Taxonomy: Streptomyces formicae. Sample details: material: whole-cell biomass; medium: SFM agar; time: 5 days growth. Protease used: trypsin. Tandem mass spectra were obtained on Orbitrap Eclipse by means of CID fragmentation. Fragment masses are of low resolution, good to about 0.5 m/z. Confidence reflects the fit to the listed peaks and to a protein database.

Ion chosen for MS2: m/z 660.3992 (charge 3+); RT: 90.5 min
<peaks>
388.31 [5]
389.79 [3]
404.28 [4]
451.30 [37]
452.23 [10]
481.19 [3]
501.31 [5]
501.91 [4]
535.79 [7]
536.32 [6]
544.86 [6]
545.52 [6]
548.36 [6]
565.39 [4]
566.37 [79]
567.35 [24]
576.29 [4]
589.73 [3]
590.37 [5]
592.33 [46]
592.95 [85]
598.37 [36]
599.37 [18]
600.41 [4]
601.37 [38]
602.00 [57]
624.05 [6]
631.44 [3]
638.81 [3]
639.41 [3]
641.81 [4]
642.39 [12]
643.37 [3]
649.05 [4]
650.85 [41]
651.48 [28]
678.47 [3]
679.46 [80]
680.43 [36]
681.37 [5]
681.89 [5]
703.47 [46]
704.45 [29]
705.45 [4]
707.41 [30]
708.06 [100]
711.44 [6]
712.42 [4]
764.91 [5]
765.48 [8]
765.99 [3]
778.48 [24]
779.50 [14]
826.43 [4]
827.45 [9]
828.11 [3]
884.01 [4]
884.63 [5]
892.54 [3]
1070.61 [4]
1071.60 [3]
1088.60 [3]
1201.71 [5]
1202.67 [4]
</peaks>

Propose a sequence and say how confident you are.
[TMTpro]-VWLPSGGSLVIDK[TMTpro] (firm, 99%)

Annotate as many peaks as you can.
389.79: y4++
404.28: b1
451.30: y1
452.23: y1 iso1
501.31: b7++
544.86: b8++
548.36: y2-H2O
566.37: y2
567.35: y2 iso1
592.33: b9-H2O++
601.37: b9++
638.81: y10++
650.85: b10++
679.46: y3
680.43: y3 iso1
703.47: b3
707.41: b11++
764.91: b12++
778.48: y4
779.50: y4 iso1
1070.61: b8-H2O
1071.60: b8-H2O iso1
1088.60: b8
1201.71: b9
1202.67: b9 iso1